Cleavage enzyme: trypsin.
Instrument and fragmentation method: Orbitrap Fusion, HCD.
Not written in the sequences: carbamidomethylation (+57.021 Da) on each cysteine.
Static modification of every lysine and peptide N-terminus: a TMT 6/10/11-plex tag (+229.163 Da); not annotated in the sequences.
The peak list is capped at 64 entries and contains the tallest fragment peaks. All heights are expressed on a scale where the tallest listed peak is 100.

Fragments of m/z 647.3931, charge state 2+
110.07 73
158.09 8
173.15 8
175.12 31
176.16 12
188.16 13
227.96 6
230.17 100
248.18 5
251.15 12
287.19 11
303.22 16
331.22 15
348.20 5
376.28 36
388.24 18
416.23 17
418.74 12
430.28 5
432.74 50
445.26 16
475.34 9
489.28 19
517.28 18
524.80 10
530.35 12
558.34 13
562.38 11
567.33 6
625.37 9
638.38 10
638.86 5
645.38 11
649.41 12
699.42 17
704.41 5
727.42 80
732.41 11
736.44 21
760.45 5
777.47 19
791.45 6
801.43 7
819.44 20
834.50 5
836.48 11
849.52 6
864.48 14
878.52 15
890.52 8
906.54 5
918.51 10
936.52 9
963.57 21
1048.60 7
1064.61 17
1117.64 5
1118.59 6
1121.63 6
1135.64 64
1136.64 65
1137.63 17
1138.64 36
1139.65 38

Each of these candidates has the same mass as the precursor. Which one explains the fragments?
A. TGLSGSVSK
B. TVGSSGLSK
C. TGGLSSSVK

(C)

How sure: 0.99
Peak assignments: tag ion 230.17, a1 303.22, b1 331.22, y1 376.28, b2 388.24, b3 445.26, y2 475.34, a4 530.35, b4 558.34, y3 562.38, precursor-H2O++ 638.38, b5 645.38, y4 649.41, a6 704.41, b6 732.41, y5 736.44, a7 791.45, b7-H2O 801.43, b7 819.44, y6 849.52, a8 890.52, y7 906.54, b8 918.51, y8 963.57